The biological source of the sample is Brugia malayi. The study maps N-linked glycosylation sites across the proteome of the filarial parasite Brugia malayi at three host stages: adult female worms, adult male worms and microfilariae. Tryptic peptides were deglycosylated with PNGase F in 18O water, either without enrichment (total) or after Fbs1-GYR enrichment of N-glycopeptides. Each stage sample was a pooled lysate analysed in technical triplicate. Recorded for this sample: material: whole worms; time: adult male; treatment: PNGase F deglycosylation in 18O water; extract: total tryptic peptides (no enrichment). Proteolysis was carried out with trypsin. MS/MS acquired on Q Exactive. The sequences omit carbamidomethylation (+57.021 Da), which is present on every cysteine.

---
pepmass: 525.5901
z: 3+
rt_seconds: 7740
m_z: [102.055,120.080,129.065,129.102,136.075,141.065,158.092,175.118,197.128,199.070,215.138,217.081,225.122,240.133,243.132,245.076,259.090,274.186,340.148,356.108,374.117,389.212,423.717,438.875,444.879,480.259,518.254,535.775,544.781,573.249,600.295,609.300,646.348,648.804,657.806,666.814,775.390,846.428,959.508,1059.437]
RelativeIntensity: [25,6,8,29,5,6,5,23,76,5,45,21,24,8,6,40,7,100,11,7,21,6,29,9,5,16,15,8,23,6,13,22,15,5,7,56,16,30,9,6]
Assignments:
- 175.12: y1
- 274.19: y2
- 389.21: y3
- 518.25: y4
- 646.35: y5
- 775.39: y6
- 846.43: y7
- 423.72: y7^2
- 959.51: y8
- 480.26: y8^2
- 544.78: y9^2
- 609.30: y10^2
- 666.81: y11^2
- 444.88: y11^3
- 243.13: b2
- 158.09: y1-17
- 535.78: y9-18^2
- 600.30: y10-18^2
- 657.81: y11-18^2
- 225.12: b2-18
- 340.15: b3-18
- 102.06: a1
- 215.14: a2
- 217.08: int(DE-28)
- 245.08: int(DE)
- 259.09: int(EE)
- 356.11: int(DEE-18)
- 374.12: int(DEE)
Sequence: ELDEEIAEKEDVR [99%]
Molecular formula: C65H107N17O28; Calculated mass: 1573.7471 Da; Matched intensity: 78%; Cleavages seen: 11 of 12; Precursor neutral mass: 1573.748 Da; Order not fixed by the main ion series: E1-L2